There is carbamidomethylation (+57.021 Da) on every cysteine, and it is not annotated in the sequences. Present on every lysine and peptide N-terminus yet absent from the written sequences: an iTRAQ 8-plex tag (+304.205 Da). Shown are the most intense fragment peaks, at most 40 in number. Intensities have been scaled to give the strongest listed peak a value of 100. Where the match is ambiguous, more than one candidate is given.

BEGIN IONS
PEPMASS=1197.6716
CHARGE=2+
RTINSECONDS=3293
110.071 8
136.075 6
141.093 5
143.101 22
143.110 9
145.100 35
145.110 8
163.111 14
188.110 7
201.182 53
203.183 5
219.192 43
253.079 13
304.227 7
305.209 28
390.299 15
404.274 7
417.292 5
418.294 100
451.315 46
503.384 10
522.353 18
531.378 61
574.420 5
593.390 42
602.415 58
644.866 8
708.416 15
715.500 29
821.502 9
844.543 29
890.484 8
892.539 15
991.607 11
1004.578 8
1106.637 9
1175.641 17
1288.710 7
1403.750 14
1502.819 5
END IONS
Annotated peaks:
- tag ion, 305.209
- a1, 390.299
- b1, 418.294
- y1, 451.315
- a2, 503.384
- y2, 522.353
- b2, 531.378
- a3, 574.420
- y3, 593.390
- b3, 602.415
- y4, 708.416
- b4, 715.500
- y5, 821.502
- b5, 844.543
- y6, 892.539
- y7, 991.607
- b6, 1004.578
- y8, 1106.637
- b8, 1175.641
- b9, 1288.710
- b10, 1403.750
- b11, 1502.819
Rank 1: LLALECGNIDVALDAAK
Reliability: 99%
Modifications: only the fixed ones
Formula: C91[13C]14H180N26[15N]2O32S
Precursor mass error: -6.8 ppm
Intensity explained: 68%
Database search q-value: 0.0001
Protein: Coatomer subunit alpha (C7M84_017565, A0A3R7NR42)
Position in protein: 895-911
Protein's organism: Penaeus vannamei
Neutral mass: 2393.329 Da

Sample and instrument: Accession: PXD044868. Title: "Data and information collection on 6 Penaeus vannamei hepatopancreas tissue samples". The biological material was derived from Penaeus vannamei. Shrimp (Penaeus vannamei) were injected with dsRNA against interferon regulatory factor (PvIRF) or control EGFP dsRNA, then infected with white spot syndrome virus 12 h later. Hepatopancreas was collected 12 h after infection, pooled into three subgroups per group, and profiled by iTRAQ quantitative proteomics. Hepatopancreas protein extraction, iTRAQ labelling of pooled subgroups (3 per group), LC-MS/MS on a Q Exactive HF. Conditions of this sample: material: hepatopancreas; treatment: white spot syndrome virus infection; time: 12 h post infection. The protease here was trypsin. The peptides were measured on Q Exactive HF.